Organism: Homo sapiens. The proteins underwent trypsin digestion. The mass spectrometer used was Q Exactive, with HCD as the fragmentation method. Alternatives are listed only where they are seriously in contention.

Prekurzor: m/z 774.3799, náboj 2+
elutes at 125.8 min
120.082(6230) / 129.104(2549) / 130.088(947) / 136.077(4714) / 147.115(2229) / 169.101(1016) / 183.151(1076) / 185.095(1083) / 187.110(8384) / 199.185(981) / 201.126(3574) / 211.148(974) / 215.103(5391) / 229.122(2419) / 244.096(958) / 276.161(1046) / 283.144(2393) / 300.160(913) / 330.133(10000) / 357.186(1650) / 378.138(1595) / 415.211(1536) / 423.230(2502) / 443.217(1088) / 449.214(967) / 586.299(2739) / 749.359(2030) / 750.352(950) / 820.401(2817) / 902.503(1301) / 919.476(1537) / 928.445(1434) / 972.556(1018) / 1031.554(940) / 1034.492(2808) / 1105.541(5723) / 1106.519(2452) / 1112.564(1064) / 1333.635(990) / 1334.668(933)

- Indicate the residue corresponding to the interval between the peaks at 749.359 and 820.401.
  The gap equals 71.042 and corresponds to alanine (A), which has a residue mass of 71.037.

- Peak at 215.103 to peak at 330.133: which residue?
  Gap of 115.030 observed, consistent with residue mass 115.027 for aspartate (D).

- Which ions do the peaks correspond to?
  147.115 = y1 +K | 276.161 = y2 +E | 423.230 = y3 +F | 586.299 = y4 +Y | 749.359 = y5 +Y | 820.401 = y6 +A | 919.476 = y7 +V | 1034.492 = y8 +D | 1105.541 = y9 +A | 1333.635 = y11 +DI | 215.103 = b2 +DV | 330.133 = b3 +D | 443.217 = b4 +I | 129.104 = y1-H2O | 130.088 = y1-NH3 | 187.110 = a2 | 201.126 = DI-CO internal | 229.122 = DI internal | 300.160 = DIA internal | 120.082 = Imm-F | 136.077 = Imm-Y

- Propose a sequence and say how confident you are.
  DVDIADVAYYFEK
Confidence: secure, 99%

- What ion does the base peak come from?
  At m/z 330.133: b3, corresponding to the first 3 residues (DVD), charge 1+.

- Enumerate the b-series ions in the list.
  b2, b3 and b4.

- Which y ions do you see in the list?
  y1, y2, y3, y4, y5, y6, y7, y8, y9 and y11.